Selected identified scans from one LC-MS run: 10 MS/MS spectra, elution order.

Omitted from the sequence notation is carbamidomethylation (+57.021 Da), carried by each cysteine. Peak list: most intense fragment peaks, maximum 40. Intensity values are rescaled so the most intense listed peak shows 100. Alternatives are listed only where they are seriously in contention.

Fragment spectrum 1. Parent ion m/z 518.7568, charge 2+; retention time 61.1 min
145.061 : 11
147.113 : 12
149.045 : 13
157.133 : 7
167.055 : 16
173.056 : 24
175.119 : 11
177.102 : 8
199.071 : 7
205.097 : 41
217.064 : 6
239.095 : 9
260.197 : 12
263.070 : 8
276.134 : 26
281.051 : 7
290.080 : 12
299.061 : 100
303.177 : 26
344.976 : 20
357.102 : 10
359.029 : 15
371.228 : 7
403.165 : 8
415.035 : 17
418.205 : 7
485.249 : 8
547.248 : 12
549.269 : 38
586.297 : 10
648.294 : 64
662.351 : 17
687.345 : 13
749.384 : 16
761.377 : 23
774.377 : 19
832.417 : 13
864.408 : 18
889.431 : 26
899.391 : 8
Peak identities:
175.119 y1 +R
303.177 y3 +GA
418.205 y4 +D
547.248 y5 +E
648.294 y6 +T
761.377 y7 +I
832.417 y8 +A
889.431 y9 +G
205.097 b2 +FG
276.134 b3 +A
177.102 a2
Call: FGAITEDGAR (very high)
Intensity explained: 35%
Apparently also in the isolation window: M[Oxidation]DSTTYFR [z=2] - b2 263.070, y3 485.249, y4 586.297, y5 687.345, y6 774.377

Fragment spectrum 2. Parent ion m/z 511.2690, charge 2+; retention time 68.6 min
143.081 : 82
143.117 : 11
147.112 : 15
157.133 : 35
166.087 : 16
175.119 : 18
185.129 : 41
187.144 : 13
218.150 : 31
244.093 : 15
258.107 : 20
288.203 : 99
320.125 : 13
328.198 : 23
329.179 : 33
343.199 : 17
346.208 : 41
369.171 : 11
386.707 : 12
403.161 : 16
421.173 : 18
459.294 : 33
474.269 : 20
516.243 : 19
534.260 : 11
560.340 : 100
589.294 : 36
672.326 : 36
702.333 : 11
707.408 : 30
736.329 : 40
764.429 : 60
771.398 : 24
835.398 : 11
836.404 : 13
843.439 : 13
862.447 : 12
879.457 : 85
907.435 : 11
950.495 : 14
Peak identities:
147.112 y1 +K
218.150 y2 +A
346.208 y3 +Q
459.294 y4 +L
560.340 y5 +T
707.408 y6 +F
764.429 y7 +G
879.457 y8 +D
950.495 y9 +A
143.081 b2 +AA
258.107 b3 +D
328.198 y3-H2O
329.179 y3-NH3
244.093 ADG internal
320.125 DGF internal
343.199 TLQ internal
421.173 DGFT internal
Call: AADGFTLQAK (very high)
Intensity explained: 54%
Source protein: Uncharacterized protein (B9G79_10965, A0A1Z3N9B5)

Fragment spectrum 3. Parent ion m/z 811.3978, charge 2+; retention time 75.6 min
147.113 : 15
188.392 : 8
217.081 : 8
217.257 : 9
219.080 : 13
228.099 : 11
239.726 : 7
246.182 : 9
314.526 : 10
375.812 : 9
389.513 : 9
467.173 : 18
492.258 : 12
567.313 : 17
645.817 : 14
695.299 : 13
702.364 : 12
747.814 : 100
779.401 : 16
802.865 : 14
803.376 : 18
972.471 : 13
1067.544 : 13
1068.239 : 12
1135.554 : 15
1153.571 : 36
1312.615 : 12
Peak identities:
147.113 y1 +K
246.182 y2 +V
567.313 y5 +FSS
1153.571 y11
645.817 y12++ +H
702.364 y13++ +L
219.080 b2 +AM[Oxidation]
1135.554 y11-H2O
492.258 b5-CH4SO
1312.615 b13-CH4SO
779.401 parent-CH4SO++
Call: AM[Oxidation]LHSGEVVDFSSVK (high)
Intensity explained: 39%
Source protein: thymidine phosphorylase (B9G79_00445, A0A1Z3N3V4)

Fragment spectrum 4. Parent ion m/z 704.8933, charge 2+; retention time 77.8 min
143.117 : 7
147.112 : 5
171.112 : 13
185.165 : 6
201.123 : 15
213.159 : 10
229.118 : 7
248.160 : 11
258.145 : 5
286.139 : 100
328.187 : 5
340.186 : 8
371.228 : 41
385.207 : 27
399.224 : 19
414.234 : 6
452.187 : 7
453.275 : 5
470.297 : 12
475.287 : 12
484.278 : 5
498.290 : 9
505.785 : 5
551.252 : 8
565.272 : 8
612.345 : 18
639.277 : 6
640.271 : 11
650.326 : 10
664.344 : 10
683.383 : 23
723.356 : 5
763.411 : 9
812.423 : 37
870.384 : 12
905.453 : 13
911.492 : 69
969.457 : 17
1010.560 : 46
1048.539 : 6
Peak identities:
147.112 y1 +K
248.160 y2 +T
475.287 y4 +NI
612.345 y5 +H
683.383 y6 +A
812.423 y7 +E
911.492 y8 +V
1010.560 y9 +V
505.785 y9++
171.112 b2 +LG
286.139 b3 +D
399.224 b4 +I
498.290 b5 +V
1048.539 b10
143.117 a2
258.145 a3
371.228 a4
470.297 a5
185.165 IV-CO internal
201.123 DI-CO internal
213.159 IV internal
229.118 DI internal
328.187 DIV internal
385.207 GDIV internal
452.187 EAHN internal
Call: LGDIVVEAHNITK (very high)
Intensity explained: 79%
Source protein: Energy-dependent translational throttle protein EttA (ettA, A0A1Z3NA05)

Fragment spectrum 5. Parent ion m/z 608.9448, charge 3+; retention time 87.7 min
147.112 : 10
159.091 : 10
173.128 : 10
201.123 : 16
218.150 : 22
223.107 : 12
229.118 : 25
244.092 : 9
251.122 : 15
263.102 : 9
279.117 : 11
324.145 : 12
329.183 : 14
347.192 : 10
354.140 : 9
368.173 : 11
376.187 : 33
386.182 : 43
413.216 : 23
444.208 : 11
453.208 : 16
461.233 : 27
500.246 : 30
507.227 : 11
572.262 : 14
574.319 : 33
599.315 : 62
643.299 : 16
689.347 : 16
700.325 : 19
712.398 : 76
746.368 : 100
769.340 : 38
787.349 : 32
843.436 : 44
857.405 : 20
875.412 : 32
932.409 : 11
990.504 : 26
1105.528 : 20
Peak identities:
147.112 y1 +K
218.150 y2 +A
347.192 y3 +E
461.233 y4 +N
574.319 y5 +L
689.347 y6 +D
746.368 y7 +G
875.412 y8 +E
386.182 b3 +TFH
572.262 b4 +W
643.299 b5 +A
700.325 b6 +G
787.349 b7 +S
201.123 y2-NH3
329.183 y3-H2O
444.208 y4-NH3
857.405 y8-H2O
368.173 b3-H2O
769.340 b7-H2O
932.409 b8-H2O
229.118 DL internal
244.092 NE internal
324.145 HW internal
159.091 Imm-W
Call: TFHWAGSYEGDLNEAK (very high)
Intensity explained: 58%
Source protein: Sugar kinase (B9G79_14790, A0A1Z3NBE3)

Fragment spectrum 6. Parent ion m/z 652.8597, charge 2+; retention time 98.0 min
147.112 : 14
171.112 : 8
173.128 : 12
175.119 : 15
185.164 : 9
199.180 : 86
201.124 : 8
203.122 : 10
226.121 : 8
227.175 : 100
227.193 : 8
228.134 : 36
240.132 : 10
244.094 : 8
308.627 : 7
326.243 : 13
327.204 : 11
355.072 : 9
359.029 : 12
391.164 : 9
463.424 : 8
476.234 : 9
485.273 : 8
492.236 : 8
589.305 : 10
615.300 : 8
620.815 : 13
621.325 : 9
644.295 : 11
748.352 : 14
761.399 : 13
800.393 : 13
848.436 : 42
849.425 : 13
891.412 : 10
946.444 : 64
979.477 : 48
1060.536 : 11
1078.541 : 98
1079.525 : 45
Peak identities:
147.112 y1 +K
476.234 y4 +EAE
761.399 y7 +ATL
848.436 y8 +S
979.477 y9 +M
1078.541 y10 +V
227.175 b2 +IL
326.243 b3 +V
1060.536 y10-H2O
199.180 a2
391.164 MSAT internal
Call: ILVMSATLEAEK (very high)
Intensity explained: 52%

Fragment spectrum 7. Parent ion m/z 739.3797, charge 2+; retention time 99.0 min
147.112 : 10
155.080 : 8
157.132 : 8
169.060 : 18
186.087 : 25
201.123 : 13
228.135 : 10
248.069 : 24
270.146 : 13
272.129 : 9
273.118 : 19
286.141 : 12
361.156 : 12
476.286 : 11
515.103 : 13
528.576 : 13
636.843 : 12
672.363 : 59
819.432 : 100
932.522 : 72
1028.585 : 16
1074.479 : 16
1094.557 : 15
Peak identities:
147.112 y1 +K
672.363 y7
819.432 y8 +F
932.522 y9 +I
186.087 b2 +GQ
273.118 b3 +S
1028.585 y10-NH3
169.060 b2-NH3
155.080 GP internal
201.123 SL internal
248.069 SC internal
Call: GQSCIIFGNGPSLK (high)
Intensity explained: 72%
Source protein: 6-hydroxymethylpterin diphosphokinase MptE-like domain-containing protein (Bd1677, Q6MMF6)

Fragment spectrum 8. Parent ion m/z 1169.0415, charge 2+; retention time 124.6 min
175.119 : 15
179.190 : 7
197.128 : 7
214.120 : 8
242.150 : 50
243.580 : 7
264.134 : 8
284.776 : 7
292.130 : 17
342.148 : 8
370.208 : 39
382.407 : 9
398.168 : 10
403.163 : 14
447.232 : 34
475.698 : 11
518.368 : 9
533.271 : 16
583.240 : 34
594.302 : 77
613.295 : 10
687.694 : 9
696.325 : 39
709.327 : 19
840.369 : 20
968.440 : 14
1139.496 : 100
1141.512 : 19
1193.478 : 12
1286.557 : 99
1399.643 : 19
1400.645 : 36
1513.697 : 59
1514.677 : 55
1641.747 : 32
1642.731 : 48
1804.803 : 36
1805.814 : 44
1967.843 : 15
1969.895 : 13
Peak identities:
175.119 y1 +R
447.232 y4 +GSQ
594.302 y5 +F
709.327 y6 +D
840.369 y7 +M
1139.496 y10 +GNQ
1286.557 y11 +F
1399.643 y12 +L
1513.697 y13 +N
1641.747 y14 +Q
1804.803 y15 +Y
242.150 b2 +IQ
370.208 b3 +Q
533.271 b4 +Y
264.134 QY-CO internal
292.130 QY internal
1805.814 y15 M+1
Call: IQQYYQNLFGNQMDFGSQR (very high)
Intensity explained: 63%
Source protein: Uncharacterized protein (Bd2456, Q6MKE2)

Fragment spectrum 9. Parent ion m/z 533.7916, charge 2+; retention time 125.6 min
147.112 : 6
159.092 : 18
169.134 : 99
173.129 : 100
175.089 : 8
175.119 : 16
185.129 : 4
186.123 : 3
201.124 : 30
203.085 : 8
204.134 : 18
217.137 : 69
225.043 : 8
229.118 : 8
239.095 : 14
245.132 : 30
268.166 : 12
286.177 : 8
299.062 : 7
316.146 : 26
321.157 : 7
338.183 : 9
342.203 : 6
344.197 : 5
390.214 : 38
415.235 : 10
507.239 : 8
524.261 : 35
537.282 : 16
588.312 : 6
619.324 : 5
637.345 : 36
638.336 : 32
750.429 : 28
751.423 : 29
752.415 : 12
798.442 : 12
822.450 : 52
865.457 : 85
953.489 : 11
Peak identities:
147.112 y1 +K
204.134 y2 +G
390.214 y3 +W
537.282 y4 +F
638.336 y5 +T
822.450 y7 +AL
953.489 y8 +M
245.132 b2 +LM
186.123 y2-H2O
217.137 a2
268.166 ALT-H2O internal
286.177 ALT internal
159.092 Imm-W
Call: LMALTFWGK (very high)
Intensity explained: 33%

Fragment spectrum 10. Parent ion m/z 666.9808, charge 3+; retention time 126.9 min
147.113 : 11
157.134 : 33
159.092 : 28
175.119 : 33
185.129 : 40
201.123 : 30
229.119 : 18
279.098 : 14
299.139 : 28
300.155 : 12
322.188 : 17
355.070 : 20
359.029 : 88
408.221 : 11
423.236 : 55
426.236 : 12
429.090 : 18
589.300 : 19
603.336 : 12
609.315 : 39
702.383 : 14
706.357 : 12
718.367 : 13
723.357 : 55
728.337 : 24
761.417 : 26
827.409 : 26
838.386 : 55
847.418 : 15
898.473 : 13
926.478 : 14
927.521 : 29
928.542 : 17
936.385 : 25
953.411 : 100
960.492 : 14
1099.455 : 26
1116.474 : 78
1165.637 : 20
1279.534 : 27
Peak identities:
175.119 y1 +R
322.188 y2 +F
423.236 y3 +T
609.315 y4 +W
723.357 y5 +N
838.386 y6 +D
953.411 y7 +D
1116.474 y8 +Y
1279.534 y9 +Y
185.129 b2 +IA
936.385 y7-NH3
1099.455 y8-NH3
702.383 b7-H2O
157.134 a2
279.098 YD internal
159.092 Imm-W
Call: IALGTTYYYDDNWTFR (very high)
Intensity explained: 56%
Source protein: Long-chain fatty acid transport protein (fadL, Q8XCN6)

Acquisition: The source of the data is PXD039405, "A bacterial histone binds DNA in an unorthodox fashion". Sample conditions: organism: Bdellovibrio bacteriovorus; material: cells; extract: whole cell extract; method: Q Exactive, HCD, 120 min gradient. Proteins were subjected to digestion with trypsin. Fragmentation | HCD.